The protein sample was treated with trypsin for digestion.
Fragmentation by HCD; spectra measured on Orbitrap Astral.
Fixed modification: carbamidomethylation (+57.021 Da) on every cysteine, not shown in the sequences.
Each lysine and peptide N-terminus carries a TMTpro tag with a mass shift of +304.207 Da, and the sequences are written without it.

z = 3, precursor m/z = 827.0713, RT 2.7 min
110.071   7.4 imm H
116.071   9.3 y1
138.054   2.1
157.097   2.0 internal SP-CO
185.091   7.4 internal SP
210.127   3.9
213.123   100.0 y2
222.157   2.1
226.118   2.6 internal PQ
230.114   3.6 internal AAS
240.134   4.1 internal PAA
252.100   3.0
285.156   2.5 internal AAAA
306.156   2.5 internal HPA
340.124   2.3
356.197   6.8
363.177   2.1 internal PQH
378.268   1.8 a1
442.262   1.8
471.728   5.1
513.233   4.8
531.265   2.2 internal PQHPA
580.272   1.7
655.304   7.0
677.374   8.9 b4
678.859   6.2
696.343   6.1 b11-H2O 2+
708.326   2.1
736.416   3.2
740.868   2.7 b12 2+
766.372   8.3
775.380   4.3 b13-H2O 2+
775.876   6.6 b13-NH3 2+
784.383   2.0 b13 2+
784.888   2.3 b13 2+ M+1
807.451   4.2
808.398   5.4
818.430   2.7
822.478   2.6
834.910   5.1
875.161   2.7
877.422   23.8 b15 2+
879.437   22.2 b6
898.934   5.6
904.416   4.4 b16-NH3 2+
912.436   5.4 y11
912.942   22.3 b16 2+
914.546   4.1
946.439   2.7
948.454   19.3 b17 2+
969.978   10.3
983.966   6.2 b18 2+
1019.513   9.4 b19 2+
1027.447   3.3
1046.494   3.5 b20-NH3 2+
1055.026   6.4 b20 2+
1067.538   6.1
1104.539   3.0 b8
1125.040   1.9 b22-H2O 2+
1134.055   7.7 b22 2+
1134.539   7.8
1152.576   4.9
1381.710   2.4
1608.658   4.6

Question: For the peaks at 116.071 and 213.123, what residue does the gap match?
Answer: A residue mass of 97.053, that of proline (P), matches the observed gap of 97.052.

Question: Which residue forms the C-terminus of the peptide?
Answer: Proline, written P.

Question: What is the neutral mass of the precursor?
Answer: 2478.192 Da; that is (m/z − 1.00728) times 3.

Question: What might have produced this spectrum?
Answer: TEAASDPQHPAASEGAAAAAASPP, confident

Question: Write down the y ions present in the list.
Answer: y1, y2 and y11.